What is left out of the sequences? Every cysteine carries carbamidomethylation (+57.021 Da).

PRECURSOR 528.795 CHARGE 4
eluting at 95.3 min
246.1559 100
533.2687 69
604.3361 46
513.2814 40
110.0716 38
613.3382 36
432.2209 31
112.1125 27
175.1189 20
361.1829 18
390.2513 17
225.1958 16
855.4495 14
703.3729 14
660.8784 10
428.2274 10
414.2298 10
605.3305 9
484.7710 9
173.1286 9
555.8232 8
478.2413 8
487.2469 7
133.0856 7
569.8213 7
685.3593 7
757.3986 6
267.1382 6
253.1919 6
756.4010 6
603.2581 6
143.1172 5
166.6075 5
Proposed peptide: [Delta:H(2)C(2)]-ILHVDNHIGISIAGLTADAR
Confidence: probable, 85%
Runners-up: anything else [unlikely, 15%]
PTMs: an acetaldehyde adduct on the N-terminus; Matched intensity: 80%; Cleavages seen: 13 of 19; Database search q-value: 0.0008; From protein: Proteasome subunit alpha type-1 (PSMA1, P25786); Residues: 63-82
Peak assignments:
246.1559 100 <y2>
533.2687 69 <y5>
604.3361 46 <?>
513.2814 40 <b9++>
110.0716 38 <Imm-H>
613.3382 36 <b11++>
432.2209 31 <y4>
112.1125 27 <a1>
175.1189 20 <y1>
361.1829 18 <y3>
390.2513 17 <b3>
225.1958 16 <a2>
855.4495 14 <b7>
703.3729 14 <y7>
660.8784 10 <b12-H2O++>
428.2274 10 <b7++>
414.2298 10 <?>
605.3305 9 <?>
484.7710 9 <b8++>
173.1286 9 <?>
555.8232 8 <?>
478.2413 8 <?>
487.2469 7 <?>
133.0856 7 <?>
569.8213 7 <b10++>
685.3593 7 <y7-H2O>
757.3986 6 <?>
267.1382 6 <y5++>
253.1919 6 <b2>
756.4010 6 <y8-H2O>
603.2581 6 <?>
143.1172 5 <?>
166.6075 5 <?>

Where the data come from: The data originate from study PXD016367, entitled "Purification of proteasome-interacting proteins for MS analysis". This one is from Homo sapiens. Conditions of this sample: strain: HCT116; material: cells; genotype: PSMD6-EGFP-3xFLAG knock-in (homozygous); treatment: formaldehyde cross-linking 0.2%; extract: anti-FLAG pull-down, FLAG peptide elution. The peptides come from proteins digested with trypsin. The spectra come from Q Exactive, and fragmentation was by HCD.